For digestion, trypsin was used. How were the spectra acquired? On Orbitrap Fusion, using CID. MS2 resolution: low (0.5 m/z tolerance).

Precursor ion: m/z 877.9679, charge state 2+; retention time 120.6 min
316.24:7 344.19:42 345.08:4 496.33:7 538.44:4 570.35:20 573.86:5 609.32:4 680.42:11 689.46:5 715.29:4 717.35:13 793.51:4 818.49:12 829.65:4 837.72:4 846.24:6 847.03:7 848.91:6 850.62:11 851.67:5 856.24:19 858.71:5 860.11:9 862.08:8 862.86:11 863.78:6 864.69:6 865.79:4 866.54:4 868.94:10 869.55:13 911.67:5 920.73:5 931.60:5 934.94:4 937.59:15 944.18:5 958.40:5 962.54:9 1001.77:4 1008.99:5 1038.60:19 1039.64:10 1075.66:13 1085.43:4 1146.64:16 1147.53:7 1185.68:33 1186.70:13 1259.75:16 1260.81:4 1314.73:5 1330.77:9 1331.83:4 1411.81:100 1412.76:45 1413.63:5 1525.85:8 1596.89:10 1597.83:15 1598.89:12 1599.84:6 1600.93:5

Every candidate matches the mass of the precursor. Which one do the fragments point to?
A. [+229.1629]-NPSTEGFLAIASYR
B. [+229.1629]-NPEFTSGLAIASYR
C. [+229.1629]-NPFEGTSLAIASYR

It is B, [+229.1629]-NPEFTSGLAIASYR. For the b and y ions, the match counts are 12 for A, 19 for B and 14 for C.

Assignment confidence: 0.99
Annotation:
316.24 a1
344.19 b1
496.33 y4
570.35 b3
609.32 y5
680.42 y6
689.46 a4
717.35 b4
793.51 y7
818.49 b5
850.62 y8
851.67 y8 isotope
868.94 p-H2O 2+
937.59 y9
962.54 b7
1038.60 y10
1039.64 y10 isotope
1075.66 b8
1146.64 b9
1147.53 b9 isotope
1185.68 y11
1186.70 y11 isotope
1259.75 b10
1260.81 b10 isotope
1314.73 y12
1330.77 b11
1331.83 b11 isotope
1411.81 y13
1412.76 y13 isotope